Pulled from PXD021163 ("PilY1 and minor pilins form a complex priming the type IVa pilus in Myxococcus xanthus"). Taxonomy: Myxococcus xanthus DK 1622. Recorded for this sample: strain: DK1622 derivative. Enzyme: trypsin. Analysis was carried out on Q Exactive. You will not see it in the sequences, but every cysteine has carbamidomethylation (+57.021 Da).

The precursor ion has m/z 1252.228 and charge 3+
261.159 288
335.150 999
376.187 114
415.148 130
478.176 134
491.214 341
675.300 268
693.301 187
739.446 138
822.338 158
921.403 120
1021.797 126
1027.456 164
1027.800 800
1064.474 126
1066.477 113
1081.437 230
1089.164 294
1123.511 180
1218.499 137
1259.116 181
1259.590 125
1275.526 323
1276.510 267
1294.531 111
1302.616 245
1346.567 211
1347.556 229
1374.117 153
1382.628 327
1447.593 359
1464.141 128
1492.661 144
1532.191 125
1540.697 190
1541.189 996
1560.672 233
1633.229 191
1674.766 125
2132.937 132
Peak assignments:
- b2, 261.159
- y2, 335.150
- b3, 376.187
- int(DDPS), 415.148
- int(PGYC), 478.176
- b4, 491.214
- b6, 675.300
- y6, 693.301
- y7, 822.338
- y8, 921.403
- y19++, 1066.477
- y9, 1081.437
- y10, 1218.499
- y11, 1275.526
- y12, 1346.567
- y13, 1447.593
- b14-H2O, 1492.661
- y28-NH3++, 1532.191
- y28++, 1540.697
- y14, 1560.672
Leading candidate: FIDDPSPGYCSGTLIDDDLLLTAGHCVETAADCR [90%]
Calculated monoisotopic mass: 3753.6597 Da; Backbone bonds with an ion: 15 of 33; Observed mass: 3753.662 Da; Order taken from the database: F1-I2, P5-S6, P7-I15, D16-L20, T29-D32, C33-R34